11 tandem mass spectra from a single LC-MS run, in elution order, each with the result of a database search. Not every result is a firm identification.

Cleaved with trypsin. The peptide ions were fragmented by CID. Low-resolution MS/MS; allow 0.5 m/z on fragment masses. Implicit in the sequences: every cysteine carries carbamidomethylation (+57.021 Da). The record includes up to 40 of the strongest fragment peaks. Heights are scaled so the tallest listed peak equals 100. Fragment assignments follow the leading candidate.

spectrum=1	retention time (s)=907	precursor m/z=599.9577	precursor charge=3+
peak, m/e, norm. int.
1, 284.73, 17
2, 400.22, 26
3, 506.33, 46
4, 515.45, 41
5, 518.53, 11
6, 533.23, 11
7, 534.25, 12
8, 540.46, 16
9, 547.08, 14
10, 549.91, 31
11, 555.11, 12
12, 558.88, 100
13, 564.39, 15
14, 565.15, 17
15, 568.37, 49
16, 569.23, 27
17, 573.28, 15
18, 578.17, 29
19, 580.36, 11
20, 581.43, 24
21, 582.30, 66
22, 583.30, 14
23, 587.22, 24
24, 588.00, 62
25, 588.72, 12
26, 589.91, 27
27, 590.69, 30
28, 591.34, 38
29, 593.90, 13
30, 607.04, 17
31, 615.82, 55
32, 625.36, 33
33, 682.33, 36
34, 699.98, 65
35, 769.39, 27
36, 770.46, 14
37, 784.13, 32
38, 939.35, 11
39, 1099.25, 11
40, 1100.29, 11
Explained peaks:
y4	400.22
y6 +PA	568.37
y6(2+)	284.73
y7 +G	625.36
y8 +G	682.33
y9 +S	769.39
b12(2+)	515.45
b13(2+) +S	558.88
b14(2+) +G	587.22
b15(2+) +G	615.82
b17(2+) +PA	699.98
b19(2+) +PA	784.13
b12-18(2+)	506.33
b13-18(2+)	549.91
y14(2+) or b6-18	565.15
y9 isotope	770.46
Possible identities:
#1 RNPASGSGSGSASGGPAPAGR (high)
Mods: none | Monoisotopic mass: 1796.8514 Da | Cleavages seen: 6 of 20 | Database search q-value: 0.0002 | Order not shown by the fragments: R1-A12, P16-A17, P18-A19, G20-R21

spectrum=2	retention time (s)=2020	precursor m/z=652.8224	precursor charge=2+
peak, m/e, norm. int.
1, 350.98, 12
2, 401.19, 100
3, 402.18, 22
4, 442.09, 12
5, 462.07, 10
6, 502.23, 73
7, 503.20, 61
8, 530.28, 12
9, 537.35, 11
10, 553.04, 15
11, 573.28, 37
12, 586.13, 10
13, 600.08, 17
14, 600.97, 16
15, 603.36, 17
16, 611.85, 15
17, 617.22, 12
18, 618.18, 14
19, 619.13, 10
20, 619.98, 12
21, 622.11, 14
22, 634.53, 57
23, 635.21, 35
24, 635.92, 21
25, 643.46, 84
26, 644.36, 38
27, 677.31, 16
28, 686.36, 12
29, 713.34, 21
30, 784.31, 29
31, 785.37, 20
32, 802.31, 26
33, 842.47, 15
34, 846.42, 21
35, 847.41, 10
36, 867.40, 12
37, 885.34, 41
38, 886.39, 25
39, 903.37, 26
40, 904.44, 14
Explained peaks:
y3 +PER	401.19
y4 +T	502.23
y5 +A	573.28
y6 +L	686.36
y7 +C	846.42
y9(2+) +VQ	537.35
b5	618.18
b7 +LA	802.31
b8 +T	903.37
b6-18	713.34
b7-18	784.31
prec-18(2+)	643.46
y3 isotope	402.18
y7 isotope	847.41
b8 isotope	904.44
Possible identities:
#1 ETVQCLATPER picked at isotope +1 (high)
Mods: only the fixed ones | Monoisotopic mass: 1302.6238 Da | Cleavages seen: 6 of 10 | Order not shown by the fragments: E1-T2, V3-Q4, P9-R11

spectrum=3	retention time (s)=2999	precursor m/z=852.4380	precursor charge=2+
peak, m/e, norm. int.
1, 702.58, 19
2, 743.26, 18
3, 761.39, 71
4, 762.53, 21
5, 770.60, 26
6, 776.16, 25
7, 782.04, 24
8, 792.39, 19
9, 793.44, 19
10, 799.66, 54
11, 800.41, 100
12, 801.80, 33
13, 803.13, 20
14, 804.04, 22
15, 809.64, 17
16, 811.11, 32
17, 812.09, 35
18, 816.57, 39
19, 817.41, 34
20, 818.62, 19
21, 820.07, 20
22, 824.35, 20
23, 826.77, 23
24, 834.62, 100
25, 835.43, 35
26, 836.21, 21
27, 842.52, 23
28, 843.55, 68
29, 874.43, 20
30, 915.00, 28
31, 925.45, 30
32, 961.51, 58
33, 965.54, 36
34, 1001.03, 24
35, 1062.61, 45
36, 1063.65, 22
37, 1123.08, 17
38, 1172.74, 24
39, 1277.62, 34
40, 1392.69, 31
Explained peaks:
y7	761.39
y8 +L	874.43
y9 +S	961.51
y10 +T	1062.61
y12 +SQ	1277.62
y13 +D	1392.69
b7	743.26
b9-18	925.45
prec-18(2+)	843.55
y7 isotope	762.53
y10 isotope	1063.65
Possible identities:
#1 TPLDSQTSLGSEEVIK (high)
Mods: none | Monoisotopic mass: 1702.8625 Da | Cleavages seen: 6 of 15 | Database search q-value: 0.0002 | Order not shown by the fragments: T1-L3, S5-Q6, G10-K16

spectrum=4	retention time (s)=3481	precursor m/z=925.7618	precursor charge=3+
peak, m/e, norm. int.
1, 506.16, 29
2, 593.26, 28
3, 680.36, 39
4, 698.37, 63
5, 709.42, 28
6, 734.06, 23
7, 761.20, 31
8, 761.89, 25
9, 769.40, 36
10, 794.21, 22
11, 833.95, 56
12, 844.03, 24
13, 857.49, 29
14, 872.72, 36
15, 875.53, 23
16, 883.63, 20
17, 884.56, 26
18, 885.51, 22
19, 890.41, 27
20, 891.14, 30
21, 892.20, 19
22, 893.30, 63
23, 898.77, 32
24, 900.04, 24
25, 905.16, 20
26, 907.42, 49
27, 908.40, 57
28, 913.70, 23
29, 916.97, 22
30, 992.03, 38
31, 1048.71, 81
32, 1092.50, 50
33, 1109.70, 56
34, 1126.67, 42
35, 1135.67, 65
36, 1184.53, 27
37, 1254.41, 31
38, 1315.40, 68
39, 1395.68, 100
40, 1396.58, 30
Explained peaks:
y4	506.16
y5 +S	593.26
y6 +S	680.36
y10	1109.70
y14(2+)	761.20
y16(2+) +DE	883.63
b12	1254.41
b14(2+) +PD	734.06
b16(2+) +LS	833.95
b19(2+) +GCV	992.03
b20(2+) +L	1048.71
b22(2+) +SS	1135.67
b25(2+) +PYV	1315.40
y8-17	875.53
b22-18(2+)	1126.67
Possible identities:
#1 RAEPDDPTGADEPDLSGCVLSSPYVK (high)
Mods: only the fixed ones | Monoisotopic mass: 2774.2705 Da | Cleavages seen: 9 of 25 | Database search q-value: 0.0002 | Order not shown by the fragments: R1-A10, D11-E12, P13-D14, L15-S16, G17-V19, P23-V25

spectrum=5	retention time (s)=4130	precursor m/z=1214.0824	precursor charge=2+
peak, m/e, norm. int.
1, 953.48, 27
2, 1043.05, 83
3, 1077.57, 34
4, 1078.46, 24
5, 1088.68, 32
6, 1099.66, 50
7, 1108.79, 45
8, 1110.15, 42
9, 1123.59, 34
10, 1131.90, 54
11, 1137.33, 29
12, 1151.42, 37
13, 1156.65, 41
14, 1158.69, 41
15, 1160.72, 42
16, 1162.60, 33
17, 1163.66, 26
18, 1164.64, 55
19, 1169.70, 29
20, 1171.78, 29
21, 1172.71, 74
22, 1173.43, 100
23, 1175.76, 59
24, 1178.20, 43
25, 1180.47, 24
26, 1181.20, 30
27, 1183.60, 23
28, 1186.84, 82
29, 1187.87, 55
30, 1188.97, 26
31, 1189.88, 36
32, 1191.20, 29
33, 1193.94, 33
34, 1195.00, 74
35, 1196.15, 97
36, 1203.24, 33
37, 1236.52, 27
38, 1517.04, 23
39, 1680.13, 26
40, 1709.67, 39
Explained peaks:
y9	1123.59
y10 +L	1236.52
y13 +YYF	1709.67
y16(2+) +PYD	1043.05
y17(2+) +L	1099.66
Possible identities:
#1 TQLPYDYYFLDYCKPEAIK (high)
Mods: only the fixed ones | Monoisotopic mass: 2426.1504 Da | Cleavages seen: 5 of 18 | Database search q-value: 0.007 | Order not shown by the fragments: T1-Q2, P4-D6, Y7-F9, D11-K19

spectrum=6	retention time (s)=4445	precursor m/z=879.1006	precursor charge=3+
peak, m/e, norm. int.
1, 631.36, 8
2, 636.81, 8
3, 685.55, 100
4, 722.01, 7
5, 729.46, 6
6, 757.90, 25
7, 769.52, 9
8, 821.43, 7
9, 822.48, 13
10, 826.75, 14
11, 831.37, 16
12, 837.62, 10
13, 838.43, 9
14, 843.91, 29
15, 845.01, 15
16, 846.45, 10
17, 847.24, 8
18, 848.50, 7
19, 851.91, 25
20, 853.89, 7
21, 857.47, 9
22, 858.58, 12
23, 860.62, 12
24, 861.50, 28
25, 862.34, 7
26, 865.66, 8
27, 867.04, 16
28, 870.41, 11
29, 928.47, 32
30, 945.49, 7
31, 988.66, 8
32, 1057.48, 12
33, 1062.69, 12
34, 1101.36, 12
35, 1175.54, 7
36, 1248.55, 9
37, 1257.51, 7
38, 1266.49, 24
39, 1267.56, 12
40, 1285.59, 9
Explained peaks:
y11	1175.54
y12(2+) +P	636.81
y13(2+) +P	685.55
y17(2+)	865.66
y22(2+)	1101.36
b13	1266.49
b22(2+)	1057.48
y15-18(2+)	769.52
b13-18	1248.55
b15-18(2+)	722.01
b13 isotope	1267.56
Possible identities:
#1 YGTIPISSSSSDAPPPGSSPLDFISR (high)
Mods: none | Monoisotopic mass: 2634.2813 Da | Cleavages seen: 6 of 25 | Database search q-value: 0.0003 | Order not shown by the fragments: Y1-I4, P5-S9, S10-A13, P16-D22, F23-R26

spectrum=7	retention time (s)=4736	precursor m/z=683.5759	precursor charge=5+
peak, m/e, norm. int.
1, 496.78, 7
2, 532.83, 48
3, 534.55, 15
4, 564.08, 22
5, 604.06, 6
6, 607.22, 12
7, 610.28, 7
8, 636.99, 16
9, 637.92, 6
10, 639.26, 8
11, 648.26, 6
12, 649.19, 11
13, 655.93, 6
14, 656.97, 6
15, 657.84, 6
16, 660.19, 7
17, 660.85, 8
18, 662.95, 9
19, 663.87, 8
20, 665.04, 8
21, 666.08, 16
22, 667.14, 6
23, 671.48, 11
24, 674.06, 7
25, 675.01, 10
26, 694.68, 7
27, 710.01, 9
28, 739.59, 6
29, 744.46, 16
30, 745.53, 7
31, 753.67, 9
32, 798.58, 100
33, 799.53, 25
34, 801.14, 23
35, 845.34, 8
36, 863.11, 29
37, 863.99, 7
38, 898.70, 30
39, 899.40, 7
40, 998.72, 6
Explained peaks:
y16(2+)	798.58
y17(2+) +E	863.11
y18(2+) +A	898.70
y20(2+) +SI	998.72
b14(2+)	710.01
b15(2+) +S	753.67
b17(2+) +IA	845.34
y13(2+) or y19(3+)	636.99
Possible identities:
#1 IVLAASGVDHNELVSIAEPLLSDIPTATGTGKPK (low)

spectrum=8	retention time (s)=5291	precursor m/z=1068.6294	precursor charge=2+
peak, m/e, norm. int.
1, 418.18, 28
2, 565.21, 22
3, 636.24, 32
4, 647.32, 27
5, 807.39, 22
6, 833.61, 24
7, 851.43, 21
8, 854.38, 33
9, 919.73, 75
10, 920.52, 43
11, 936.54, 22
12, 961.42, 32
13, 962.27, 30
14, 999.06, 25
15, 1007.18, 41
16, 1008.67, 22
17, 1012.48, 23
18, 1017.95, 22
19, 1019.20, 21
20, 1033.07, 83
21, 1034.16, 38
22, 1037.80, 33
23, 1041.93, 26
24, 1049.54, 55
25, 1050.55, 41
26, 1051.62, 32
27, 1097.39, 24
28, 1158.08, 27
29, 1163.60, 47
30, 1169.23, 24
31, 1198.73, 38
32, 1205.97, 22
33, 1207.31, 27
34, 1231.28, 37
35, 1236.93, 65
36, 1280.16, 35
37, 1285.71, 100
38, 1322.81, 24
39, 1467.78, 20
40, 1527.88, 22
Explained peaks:
y7	647.32
y12	1198.73
y13 +S	1285.71
y15 +EL	1527.88
y19(2+)	961.42
y20(2+) +T	1012.48
b8	851.43
b8-18	833.61
b10-18	1049.54
b10-18 isotope	1050.55
Possible identities:
#1 LTPLAIELSEPVILGGLTTAK (high)
Mods: none | Monoisotopic mass: 2135.2453 Da | Cleavages seen: 6 of 20 | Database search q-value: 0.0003 | Order not shown by the fragments: P3-I6, E7-L8, E10-L14, G15-K21

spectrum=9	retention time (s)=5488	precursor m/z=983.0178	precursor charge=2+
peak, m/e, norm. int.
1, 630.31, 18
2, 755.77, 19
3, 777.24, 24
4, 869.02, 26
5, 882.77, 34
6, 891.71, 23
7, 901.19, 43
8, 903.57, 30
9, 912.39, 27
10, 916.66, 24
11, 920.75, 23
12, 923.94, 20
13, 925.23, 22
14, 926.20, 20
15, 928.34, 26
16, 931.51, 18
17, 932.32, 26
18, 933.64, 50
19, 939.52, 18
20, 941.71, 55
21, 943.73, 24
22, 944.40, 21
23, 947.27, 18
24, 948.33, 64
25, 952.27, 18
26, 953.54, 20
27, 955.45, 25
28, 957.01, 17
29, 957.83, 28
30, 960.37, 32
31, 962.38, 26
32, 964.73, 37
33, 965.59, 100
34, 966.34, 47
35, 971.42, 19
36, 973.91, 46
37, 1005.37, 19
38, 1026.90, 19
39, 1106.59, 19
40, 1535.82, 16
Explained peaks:
y6	630.31
y7 +F	777.24
y9 +DL	1005.37
b8	960.37
b13	1535.82
prec-18(2+)	973.91
Possible identities:
#1 LQILSEYLDLFEASPAR (moderate)

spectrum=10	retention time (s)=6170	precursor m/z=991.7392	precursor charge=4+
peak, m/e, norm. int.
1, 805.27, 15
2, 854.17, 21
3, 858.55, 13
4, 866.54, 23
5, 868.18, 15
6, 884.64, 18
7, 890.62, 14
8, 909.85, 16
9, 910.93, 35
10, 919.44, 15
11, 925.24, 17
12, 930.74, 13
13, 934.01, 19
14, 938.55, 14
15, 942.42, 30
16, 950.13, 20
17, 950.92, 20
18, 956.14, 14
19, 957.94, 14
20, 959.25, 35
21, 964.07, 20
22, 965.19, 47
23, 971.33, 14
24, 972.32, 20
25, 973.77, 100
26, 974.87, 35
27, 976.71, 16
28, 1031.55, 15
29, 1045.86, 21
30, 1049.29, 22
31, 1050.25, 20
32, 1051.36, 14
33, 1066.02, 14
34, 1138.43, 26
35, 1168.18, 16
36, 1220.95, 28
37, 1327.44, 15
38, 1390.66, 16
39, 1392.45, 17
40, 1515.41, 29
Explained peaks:
y21(2+)	1220.95
y25(2+)	1392.45
b18(2+)	934.01
b25(2+)	1327.44
b28(2+) +NFD	1515.41
b18-18(2+)	925.24
Possible identities:
#1 KANLQDLAILTGGEVITEELGMNLENFDPEMLGTCK (low)

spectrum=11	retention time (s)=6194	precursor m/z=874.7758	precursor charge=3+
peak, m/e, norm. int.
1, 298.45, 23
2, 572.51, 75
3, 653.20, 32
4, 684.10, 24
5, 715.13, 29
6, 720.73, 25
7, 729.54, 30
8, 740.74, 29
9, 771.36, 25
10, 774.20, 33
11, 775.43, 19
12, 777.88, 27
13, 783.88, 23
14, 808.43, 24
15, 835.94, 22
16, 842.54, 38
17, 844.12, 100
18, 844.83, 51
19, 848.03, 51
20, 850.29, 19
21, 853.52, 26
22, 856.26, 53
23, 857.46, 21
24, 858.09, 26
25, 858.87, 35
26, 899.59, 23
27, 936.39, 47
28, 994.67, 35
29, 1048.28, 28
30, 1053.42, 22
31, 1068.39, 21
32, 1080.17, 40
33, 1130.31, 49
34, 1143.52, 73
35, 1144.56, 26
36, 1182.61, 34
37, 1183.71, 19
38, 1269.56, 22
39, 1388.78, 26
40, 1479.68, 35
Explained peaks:
y7	771.36
y8 +Q	899.59
y10 +PF	1143.52
y10(2+)	572.51
y13(2+) +SPI	720.73
y15(2+) +VF	844.12
y18(2+) +LGM	994.67
y21(2+) +GDV	1130.31
b9	936.39
b11 +VF	1182.61
b12 +S	1269.56
b13(2+) +P	684.10
b14 +I	1479.68
b14(2+)	740.74
b16-18(2+)	853.52
y10 isotope	1144.56
b11 isotope	1183.71
Possible identities:
#1 EAYGDVLGMVFSPIPFQPDDLLAK (high)
Mods: none | Monoisotopic mass: 2621.3087 Da | Cleavages seen: 9 of 23 | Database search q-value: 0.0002 | Order not shown by the fragments: E1-Y3, G4-V6, L7-M9, V10-F11, P15-F16, P18-K24